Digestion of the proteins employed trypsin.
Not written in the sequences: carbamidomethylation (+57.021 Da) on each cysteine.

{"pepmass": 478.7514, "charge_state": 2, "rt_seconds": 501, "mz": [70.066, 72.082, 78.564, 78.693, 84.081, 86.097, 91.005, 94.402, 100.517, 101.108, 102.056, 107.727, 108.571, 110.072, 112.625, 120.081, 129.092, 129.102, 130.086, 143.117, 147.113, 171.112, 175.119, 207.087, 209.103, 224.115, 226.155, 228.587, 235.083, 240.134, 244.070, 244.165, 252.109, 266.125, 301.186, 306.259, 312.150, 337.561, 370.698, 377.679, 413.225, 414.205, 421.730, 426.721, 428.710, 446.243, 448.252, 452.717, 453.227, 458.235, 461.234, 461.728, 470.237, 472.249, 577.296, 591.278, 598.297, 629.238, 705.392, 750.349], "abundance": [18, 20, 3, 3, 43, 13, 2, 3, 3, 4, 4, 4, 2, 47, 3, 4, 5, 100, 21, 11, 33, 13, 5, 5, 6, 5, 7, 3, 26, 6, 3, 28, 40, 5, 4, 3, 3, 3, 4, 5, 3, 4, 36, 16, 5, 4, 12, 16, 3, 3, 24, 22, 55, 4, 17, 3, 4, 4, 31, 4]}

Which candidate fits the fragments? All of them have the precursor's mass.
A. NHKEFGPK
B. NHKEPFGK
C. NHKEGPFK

NHKEFGPK, choice A. The number of matched b and y ions is 8 for A, 6 for B and 6 for C.

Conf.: 99%
Ion assignments: y1 +K = 147.113, y2 +P = 244.165, y3 +G = 301.186, y4 +F = 448.252, y5 +E = 577.296, y6 +K = 705.392, y7^2 +H = 421.730, b2 +NH = 252.109, y1-H2O = 129.102, y1-NH3 = 130.086, y2-H2O = 226.155, b2-NH3 = 235.083, a2 = 224.115, prec-NH3^2 = 470.237, imm(P) = 70.066, imm(K-NH3) = 84.081, imm(K) = 101.108, imm(E) = 102.056, imm(H) = 110.072, imm(F) = 120.081